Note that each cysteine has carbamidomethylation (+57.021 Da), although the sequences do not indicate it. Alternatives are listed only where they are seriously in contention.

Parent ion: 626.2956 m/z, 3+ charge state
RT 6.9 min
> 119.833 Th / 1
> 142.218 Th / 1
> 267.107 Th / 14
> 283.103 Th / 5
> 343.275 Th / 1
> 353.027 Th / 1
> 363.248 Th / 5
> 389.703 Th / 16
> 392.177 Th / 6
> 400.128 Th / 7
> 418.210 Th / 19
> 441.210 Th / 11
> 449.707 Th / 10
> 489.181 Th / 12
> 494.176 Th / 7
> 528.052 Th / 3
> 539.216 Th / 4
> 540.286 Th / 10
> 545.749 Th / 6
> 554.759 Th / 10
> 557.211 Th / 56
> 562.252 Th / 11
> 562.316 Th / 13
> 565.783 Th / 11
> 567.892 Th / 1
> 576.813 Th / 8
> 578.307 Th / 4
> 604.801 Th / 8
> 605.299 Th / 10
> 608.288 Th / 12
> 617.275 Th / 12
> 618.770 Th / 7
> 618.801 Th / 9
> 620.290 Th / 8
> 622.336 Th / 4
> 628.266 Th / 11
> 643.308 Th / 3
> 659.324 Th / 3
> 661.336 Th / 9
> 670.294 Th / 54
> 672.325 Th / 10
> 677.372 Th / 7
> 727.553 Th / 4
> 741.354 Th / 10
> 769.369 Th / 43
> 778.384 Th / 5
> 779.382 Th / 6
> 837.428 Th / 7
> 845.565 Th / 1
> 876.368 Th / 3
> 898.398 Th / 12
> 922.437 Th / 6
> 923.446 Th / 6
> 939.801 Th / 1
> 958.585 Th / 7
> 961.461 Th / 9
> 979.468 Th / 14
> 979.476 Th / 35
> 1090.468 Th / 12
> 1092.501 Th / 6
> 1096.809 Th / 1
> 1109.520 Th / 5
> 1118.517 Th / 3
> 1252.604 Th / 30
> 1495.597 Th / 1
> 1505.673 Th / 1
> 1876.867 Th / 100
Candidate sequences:
#1 M[Oxidation]GHSGAIVEGSGTDAESKK, probable, 90%
Calculated mass: 1875.8633 Da
Precursor mass error: +0.9 ppm
Intensity explained: 52%
Bonds covered: 8 of 18
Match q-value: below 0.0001
Protein match: Succinate--CoA ligase [ADP-forming] subunit alpha, mitochondrial (LSC1, P53598)
Protein positions: 282-300
Order taken from the database: M1-A6, T13-D14, A15-K19
Ion assignments:
| m/z | ion |
|---|---|
| 1876.87 | p |
| 557.21 | b6 |
| 670.29 | b7 |
| 769.37 | b8 |
| 418.21 | y8^2 |
| 389.70 | y7^2 |
| 979.47 | y10 |
| 562.32 | y5 |
| 898.40 | b9 |
| 554.76 | y11^2 |
| 449.71 | b9^2 |
| 961.46 | y10-H2O |
| 620.29 | p-H2O^3 |
| 923.45 | y9 isotope |
| 922.44 | y9 |
| 545.75 | y11-H2O^2 |
| 778.38 | y7 |
| 659.32 | y6-H2O |

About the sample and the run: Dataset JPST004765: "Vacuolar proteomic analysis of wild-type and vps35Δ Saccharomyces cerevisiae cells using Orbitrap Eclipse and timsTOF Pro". organism=Saccharomyces cerevisiae. Label-free proteomics of vacuoles isolated from wild-type and vps35Δ (retromer-deficient) Saccharomyces cerevisiae BY4741 cells harvested at stationary phase. The aim is to identify retromer cargoes that accumulate on vacuoles when retromer fails and that promote vacuolar membrane curvature linked to lipid droplet degradation. Recorded for this sample: strain: BY4741; material: isolated vacuoles; genotype: wild type; time: stationary phase. The digesting enzyme was trypsin.